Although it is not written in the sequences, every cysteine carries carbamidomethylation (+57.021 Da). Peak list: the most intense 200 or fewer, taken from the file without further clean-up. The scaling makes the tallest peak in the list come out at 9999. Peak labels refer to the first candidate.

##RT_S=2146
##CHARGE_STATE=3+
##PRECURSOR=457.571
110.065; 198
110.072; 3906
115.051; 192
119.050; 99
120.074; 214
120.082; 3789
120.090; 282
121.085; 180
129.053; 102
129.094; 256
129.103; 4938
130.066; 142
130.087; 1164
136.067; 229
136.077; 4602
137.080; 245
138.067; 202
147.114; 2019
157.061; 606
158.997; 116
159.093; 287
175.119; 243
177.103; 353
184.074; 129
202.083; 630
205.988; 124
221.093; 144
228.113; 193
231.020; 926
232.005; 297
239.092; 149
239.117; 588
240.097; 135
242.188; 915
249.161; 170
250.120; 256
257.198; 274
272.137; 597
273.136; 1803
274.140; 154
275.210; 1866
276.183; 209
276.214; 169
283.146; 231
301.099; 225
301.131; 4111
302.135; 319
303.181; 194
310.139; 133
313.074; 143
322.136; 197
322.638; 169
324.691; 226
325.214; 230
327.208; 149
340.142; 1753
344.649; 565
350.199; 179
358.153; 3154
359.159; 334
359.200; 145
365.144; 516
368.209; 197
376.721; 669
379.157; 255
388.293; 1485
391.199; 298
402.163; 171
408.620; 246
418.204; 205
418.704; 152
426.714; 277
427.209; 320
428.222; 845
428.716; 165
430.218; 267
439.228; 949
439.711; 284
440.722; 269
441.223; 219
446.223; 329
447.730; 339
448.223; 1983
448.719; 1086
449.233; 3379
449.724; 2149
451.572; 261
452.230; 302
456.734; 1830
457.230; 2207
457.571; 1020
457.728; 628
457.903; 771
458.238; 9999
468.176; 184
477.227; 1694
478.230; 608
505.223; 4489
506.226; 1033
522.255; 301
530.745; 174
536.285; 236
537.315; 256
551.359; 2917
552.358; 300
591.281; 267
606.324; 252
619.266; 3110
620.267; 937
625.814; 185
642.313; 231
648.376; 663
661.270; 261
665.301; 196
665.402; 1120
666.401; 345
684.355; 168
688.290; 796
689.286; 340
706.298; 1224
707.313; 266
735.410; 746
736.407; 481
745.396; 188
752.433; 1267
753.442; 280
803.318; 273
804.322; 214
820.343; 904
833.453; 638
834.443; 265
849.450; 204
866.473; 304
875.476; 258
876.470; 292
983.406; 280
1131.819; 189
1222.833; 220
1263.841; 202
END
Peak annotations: 147.114: y1 +K, 275.210: y2 +K, 388.293: y3 +L, 551.359: y4 +Y, 276.183: y4²⁺, 665.402: y5 +N, 752.433: y6 +S, 376.721: y6²⁺, 866.473: y7 +N, 301.131: b2 +HY, 358.153: b3 +G, 505.223: b4 +F, 619.266: b5 +N, 310.139: b5²⁺, 706.298: b6 +S, 820.343: b7 +N, 983.406: b8 +Y, 129.103: y1-H2O, 130.087: y1-NH3, 257.198: y2-H2O, 648.376: y5-NH3, 324.691: y5-NH3²⁺, 735.410: y6-NH3, 368.209: y6-NH3²⁺, 849.450: y7-NH3, 340.142: b3-H2O, 688.290: b6-H2O, 344.649: b6-H2O²⁺, 803.318: b7-NH3, 402.163: b7-NH3²⁺, 273.136: a2, 477.227: a4, 457.571: parent³⁺, 184.074: NS-H2O internal, 202.083: NS internal, 221.093: YG internal, 242.188: LK internal, 391.199: NYL internal, 478.230: SNYL internal, 110.072: imm(H), 120.082: imm(F), 136.077: imm(Y), 121.085: imm(F) M+1, 137.080: imm(Y) M+1, 274.140: a2 M+1, 276.214: y2 M+1, 302.135: b2 M+1, 359.159: b3 M+1, 457.903: parent³⁺ M+1, 506.226: b4 M+1, 552.358: y4 M+1, 620.267: b5 M+1, 666.401: y5 M+1, 736.407: y6-NH3 M+1, 753.442: y6 M+1, 804.322: b7-NH3 M+1
What it could be:
- HYGFNSNYLKK | 99%
Modified residues: none
Chemical formula: C64H91N17O17
Matched intensity: 60%
Bonds covered: 9 of 10
Source protein: Epoxide hydrolase 1 (EPHX1, P07099)
Position in protein: 82-92
Protein's organism: Homo sapiens

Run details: The sample originates from Homo sapiens. Acquired with HCD fragmentation.